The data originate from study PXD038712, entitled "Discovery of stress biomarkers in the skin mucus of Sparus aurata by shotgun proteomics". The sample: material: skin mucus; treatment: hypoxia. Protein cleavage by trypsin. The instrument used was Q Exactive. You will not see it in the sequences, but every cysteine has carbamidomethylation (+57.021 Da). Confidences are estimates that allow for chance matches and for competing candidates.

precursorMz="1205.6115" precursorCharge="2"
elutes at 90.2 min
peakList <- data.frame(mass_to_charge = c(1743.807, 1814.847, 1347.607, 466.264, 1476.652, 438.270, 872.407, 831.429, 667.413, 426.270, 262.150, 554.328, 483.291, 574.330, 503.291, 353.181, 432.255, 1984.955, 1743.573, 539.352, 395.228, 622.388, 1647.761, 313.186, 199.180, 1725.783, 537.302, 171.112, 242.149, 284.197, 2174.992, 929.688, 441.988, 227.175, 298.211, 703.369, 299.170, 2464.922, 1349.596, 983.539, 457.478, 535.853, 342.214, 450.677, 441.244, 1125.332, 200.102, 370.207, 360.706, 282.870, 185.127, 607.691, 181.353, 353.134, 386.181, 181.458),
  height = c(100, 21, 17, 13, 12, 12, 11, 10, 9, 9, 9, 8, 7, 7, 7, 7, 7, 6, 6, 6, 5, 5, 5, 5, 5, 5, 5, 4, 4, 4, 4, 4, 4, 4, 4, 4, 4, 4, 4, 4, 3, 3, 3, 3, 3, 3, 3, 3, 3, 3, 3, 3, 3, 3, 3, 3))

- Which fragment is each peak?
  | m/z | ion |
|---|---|
| 262.150 | y2 +SR |
| 432.255 | y4 +AV |
| 503.291 | y5 +A |
| 574.330 | y6 +A |
| 703.369 | y7 +E |
| 831.429 | y8 +Q |
| 1347.607 | y13 |
| 1476.652 | y14 +E |
| 1743.807 | y17 +PGL |
| 872.407 | y17^2 |
| 1814.847 | y18 +A |
| 1984.955 | y20 +GL |
| 227.175 | b2 +LL |
| 298.211 | b3 +A |
| 426.270 | b4 +Q |
| 483.291 | b5 +G |
| 667.413 | b7 +LA |
| 1725.783 | y17-H2O |
| 466.264 | b5-NH3 |
| 199.180 | a2 |
| 171.112 | internal GL |
| 185.127 | internal LA |
| 200.102 | internal AQ |
| 242.149 | internal GLA |
| 299.170 | internal QGL |
| 313.186 | internal LAQ |
| 370.207 | internal LAQG |

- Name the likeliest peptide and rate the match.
  LLAQGLAPGLEGSEQDQEAAAVSR
Assignment confidence: confident, 99%
Also possible: none in contention